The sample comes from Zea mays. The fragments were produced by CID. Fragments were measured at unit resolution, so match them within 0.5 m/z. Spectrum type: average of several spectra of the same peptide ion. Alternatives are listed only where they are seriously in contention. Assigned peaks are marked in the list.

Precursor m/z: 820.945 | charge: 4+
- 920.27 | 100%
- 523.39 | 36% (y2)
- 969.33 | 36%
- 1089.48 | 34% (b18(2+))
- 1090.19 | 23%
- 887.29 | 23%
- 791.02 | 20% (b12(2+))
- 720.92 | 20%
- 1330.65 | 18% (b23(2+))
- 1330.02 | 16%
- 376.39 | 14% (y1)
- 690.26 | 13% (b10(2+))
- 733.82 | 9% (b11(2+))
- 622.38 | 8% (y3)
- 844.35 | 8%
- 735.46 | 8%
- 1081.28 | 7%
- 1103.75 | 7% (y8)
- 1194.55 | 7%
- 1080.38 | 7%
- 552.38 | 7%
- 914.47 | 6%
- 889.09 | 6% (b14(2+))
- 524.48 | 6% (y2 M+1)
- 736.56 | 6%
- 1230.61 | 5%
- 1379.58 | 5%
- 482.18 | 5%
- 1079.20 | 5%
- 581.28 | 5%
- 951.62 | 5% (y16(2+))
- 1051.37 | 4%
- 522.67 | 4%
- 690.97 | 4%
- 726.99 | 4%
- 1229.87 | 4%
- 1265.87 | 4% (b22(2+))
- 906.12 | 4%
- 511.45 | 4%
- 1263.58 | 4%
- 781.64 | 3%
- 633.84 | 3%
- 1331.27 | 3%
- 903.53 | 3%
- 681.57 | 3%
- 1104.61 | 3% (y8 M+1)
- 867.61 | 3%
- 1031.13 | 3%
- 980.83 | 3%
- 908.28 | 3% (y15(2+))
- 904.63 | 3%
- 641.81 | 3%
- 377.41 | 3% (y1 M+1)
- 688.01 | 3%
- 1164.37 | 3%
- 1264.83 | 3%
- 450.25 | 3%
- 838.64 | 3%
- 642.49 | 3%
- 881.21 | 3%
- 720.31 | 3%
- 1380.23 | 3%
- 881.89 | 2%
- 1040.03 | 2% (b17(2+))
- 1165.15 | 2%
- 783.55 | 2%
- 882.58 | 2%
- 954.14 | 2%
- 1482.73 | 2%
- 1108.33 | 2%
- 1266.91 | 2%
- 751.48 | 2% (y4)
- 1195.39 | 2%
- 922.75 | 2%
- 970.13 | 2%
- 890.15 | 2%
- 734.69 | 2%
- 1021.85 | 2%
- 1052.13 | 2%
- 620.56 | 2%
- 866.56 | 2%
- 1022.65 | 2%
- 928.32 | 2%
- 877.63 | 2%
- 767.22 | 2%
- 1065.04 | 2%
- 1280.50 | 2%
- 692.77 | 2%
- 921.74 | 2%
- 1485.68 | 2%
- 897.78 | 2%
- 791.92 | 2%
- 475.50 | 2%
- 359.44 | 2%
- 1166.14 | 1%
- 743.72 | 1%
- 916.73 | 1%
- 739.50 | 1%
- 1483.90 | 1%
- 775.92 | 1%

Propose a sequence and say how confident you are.
(+229.16)-HC(+57.02)PNALVNMISNPVNSTVPIAAEVFK(+229.16)
ID confidence: 99%

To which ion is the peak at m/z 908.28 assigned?
The signal at m/z 908.28 corresponds to y15(2+), namely the last 15 residues (NPVNSTVPIAAEVFK), charge 2+.

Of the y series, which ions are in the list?
y1, y2, y3, y4, y8, y15 and y16.

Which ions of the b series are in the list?
b10, b11, b12, b14, b17, b18, b22 and b23.